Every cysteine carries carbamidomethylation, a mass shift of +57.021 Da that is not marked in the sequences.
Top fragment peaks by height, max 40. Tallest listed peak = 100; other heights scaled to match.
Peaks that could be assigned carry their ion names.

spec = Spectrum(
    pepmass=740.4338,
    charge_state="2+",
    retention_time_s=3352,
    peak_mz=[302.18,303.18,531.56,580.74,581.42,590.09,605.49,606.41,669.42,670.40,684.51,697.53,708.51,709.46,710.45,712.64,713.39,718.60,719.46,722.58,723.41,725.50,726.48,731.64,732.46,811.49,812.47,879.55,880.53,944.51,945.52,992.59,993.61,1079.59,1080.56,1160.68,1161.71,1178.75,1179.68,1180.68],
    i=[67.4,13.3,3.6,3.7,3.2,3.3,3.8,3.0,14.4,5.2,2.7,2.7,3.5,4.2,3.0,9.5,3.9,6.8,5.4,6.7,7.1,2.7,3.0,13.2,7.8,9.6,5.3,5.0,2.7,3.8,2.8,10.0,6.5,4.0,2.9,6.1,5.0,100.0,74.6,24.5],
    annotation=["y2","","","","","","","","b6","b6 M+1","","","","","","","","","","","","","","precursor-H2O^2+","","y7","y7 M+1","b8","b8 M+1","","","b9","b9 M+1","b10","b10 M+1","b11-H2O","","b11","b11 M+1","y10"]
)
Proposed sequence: LGEKQLPILSVPW, probability 99%
Mods: none
Elemental formula: C71H114N16O18
Precursor mass error: +2.3 ppm
Measured neutral mass: 1478.853 Da

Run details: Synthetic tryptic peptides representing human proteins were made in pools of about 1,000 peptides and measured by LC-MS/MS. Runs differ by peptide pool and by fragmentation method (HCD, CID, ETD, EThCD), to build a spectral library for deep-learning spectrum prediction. Recorded for this sample: run type: standard; material: synthetic tryptic peptide pool. Mass spectrometer: Orbitrap Fusion ETD. Fragmentation method: CID. Low-resolution MS/MS; allow 0.5 m/z on fragment masses. Sample: chemically synthesised peptides.